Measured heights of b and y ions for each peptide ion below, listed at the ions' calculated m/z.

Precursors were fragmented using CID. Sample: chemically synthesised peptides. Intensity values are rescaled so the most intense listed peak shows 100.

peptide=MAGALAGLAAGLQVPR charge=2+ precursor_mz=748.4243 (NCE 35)
272.172 37 y2
331.143 3 b4
371.240 36 y3
444.228 7 b5
499.299 33 y4
515.265 14 b6
572.286 7 b7
583.356 5 y12²⁺
612.383 34 y5
618.875 1 y13²⁺
647.385 2 y14²⁺
669.404 100 y6
682.904 4 y15²⁺
685.370 31 b8
740.441 54 y7
756.407 12 b9
811.478 60 y8
827.444 63 b10
884.466 23 b11
924.562 14 y9
981.584 54 y10
997.550 30 b12
1052.621 35 y11
1125.609 48 b13
1165.705 7 y12
1224.677 90 b14
1293.764 1 y14
1321.730 2 b15

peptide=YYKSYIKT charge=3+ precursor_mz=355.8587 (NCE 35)
120.066 5 y1
181.126 1 y3²⁺
228.118 1 b3²⁺
248.160 5 y2
262.658 3 y4²⁺
271.634 2 b4²⁺
306.174 2 y5²⁺
327.134 6 b2
361.245 14 y3
370.221 14 y6²⁺
451.753 100 y7²⁺
455.229 3 b3
473.755 2 b7²⁺
524.308 5 y4
611.340 6 y5

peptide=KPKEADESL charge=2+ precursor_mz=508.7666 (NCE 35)
219.134 35 y2
226.155 30 b2
335.182 11 b6²⁺
348.177 12 y3
354.250 11 b3
396.193 5 y7²⁺
399.703 16 b7²⁺
443.219 100 b8²⁺
444.719 16 y8²⁺
463.203 7 y4
483.293 13 b4
534.241 3 y5
554.330 12 b5
663.283 4 y6
669.357 37 b6
791.378 32 y7
798.399 60 b7
885.431 30 b8
888.431 54 y8